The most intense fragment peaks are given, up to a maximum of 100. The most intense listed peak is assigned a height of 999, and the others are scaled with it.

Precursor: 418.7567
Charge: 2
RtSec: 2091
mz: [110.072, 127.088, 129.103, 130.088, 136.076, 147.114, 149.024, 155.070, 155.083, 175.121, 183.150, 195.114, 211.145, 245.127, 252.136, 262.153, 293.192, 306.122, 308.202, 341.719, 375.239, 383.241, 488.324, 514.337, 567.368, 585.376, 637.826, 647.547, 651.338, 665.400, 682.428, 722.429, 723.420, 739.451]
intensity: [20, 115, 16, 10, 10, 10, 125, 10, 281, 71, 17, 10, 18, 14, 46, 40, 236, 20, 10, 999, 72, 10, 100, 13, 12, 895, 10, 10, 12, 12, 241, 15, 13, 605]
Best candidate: PGPPLISR, probability 99%
Precursor error: +8.7 ppm
Intensity explained: 93%
Protein: Receptor-type tyrosine-protein phosphatase U (PTPRU, Q92729)
Residues: 370-377
Organism: Homo sapiens
Fragment matches:
127.088 a2
155.083 b2
175.121 y1
183.150 int(PL-CO)
195.114 int(PP)
211.145 int(PL)
245.127 y2-NH3
252.136 b3
262.153 y2
293.192 y5 2+
308.202 int(PPL)
341.719 y6 2+
375.239 y3
488.324 y4
567.368 y5-H2O
585.376 y5
665.400 y6-NH3
682.428 y6
722.429 y7-NH3
739.451 y7

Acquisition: Species sampled: Homo sapiens. The sample was digested using trypsin. Fragmentation mode: HCD.